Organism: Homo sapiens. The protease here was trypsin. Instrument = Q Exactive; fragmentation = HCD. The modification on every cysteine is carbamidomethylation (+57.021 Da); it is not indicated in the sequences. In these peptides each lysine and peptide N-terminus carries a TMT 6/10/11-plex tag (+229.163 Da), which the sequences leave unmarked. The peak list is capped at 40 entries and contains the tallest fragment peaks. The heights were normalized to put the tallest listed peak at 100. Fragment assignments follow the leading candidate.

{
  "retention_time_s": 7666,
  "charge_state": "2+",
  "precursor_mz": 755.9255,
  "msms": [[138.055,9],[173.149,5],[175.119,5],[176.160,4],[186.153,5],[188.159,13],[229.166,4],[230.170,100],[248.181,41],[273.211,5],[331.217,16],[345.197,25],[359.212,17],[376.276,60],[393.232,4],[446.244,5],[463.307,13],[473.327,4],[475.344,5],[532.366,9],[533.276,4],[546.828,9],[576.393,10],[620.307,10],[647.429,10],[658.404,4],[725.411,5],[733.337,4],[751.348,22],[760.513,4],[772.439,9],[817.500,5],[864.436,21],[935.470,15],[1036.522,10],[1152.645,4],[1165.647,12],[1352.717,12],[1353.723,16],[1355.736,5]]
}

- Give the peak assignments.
  230.170 -> whole tag | 331.217 -> a1 | 359.212 -> b1 | 376.276 -> y1 | 446.244 -> b2 | 475.344 -> y2 | 533.276 -> b3 | 576.393 -> y3 | 620.307 -> b4 | 647.429 -> y4 | 733.337 -> b5-H2O | 751.348 -> b5 | 760.513 -> y5 | 864.436 -> b6 | 935.470 -> b7 | 1036.522 -> b8 | 1152.645 -> y9

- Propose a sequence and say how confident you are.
  ESSSMLATVK, 90%